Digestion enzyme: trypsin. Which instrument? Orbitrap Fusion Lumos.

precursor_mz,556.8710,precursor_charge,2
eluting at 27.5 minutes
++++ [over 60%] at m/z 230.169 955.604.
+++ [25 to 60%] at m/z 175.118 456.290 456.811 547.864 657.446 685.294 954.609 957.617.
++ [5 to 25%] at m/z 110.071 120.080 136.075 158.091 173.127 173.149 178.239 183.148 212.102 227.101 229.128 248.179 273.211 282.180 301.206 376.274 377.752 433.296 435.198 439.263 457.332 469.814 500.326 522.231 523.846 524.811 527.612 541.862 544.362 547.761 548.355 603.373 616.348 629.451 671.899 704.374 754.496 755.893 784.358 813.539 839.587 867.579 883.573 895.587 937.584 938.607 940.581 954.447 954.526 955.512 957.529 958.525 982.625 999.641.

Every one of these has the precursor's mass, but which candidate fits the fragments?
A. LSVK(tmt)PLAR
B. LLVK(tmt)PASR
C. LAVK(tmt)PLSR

A; LSVK(tmt)PLAR. Looking at matched b and y ions, we get 12 for A, 5 for B and 5 for C.

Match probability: 99%
Identified fragments: 175.12: y1, 456.29: y4, 813.54: y5, 456.81: y6++, 999.64: y7, 500.33: y7++, 657.45: b4, 754.50: b5, 377.75: b5++, 867.58: b6, 938.61: b7, 469.81: b7++, 158.09: y1-NH3, 229.13: y2-NH3, 439.26: y4-NH3, 895.59: y6-NH3, 982.63: y7-NH3, 282.18: b3-H2O, 173.13: a2, 629.45: a4, 839.59: a6, 547.86: precursor-H2O++, 548.36: precursor-NH3++, 544.36: SVK(tmt) internal, 230.17: whole tag